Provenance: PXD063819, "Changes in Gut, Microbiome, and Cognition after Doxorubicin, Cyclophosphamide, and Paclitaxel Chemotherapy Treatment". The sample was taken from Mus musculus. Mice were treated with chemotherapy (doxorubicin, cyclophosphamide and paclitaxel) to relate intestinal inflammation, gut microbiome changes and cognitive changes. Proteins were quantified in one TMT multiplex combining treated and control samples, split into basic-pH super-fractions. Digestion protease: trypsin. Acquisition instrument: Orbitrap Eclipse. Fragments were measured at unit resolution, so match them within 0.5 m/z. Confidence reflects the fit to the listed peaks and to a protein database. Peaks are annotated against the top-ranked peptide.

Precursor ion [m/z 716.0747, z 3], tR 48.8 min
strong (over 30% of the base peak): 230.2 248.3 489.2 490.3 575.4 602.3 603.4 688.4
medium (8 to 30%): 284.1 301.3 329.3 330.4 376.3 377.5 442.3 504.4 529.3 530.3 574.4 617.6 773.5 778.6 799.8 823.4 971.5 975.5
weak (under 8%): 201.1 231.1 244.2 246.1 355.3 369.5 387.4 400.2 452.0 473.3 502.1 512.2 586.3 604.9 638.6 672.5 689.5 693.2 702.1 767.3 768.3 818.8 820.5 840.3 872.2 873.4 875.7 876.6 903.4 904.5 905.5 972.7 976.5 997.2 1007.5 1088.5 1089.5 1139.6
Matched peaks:
376.3: y1 +K[TMT6plex]
504.4: y2 +Q
617.6: y3 +I
688.4: y4 +A
971.5: y6 +PW
530.3: y7++ +S
823.4: y13++
301.3: b1 +[TMT6plex]-A
773.5: b6
904.5: b7 +M
975.5: b8 +A
689.5: y4 M+1
972.7: y6 M+1
976.5: b8 M+1
Proposed sequence: [TMT6plex]-AISQSGMALSPWAIQK[TMT6plex], probability 99%
Mods: a TMT 6/10/11-plex tag on the N-terminus and a TMT 6/10/11-plex tag on K16
Calculated mass: 2145.2022 Da
Share of listed intensity explained: 23%
Bonds covered: 11 of 15
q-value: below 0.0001
Protein: Bile salt-activated lipase (Cel, Q64285)
Position in protein: 236-251
Measured neutral mass: 2145.202 Da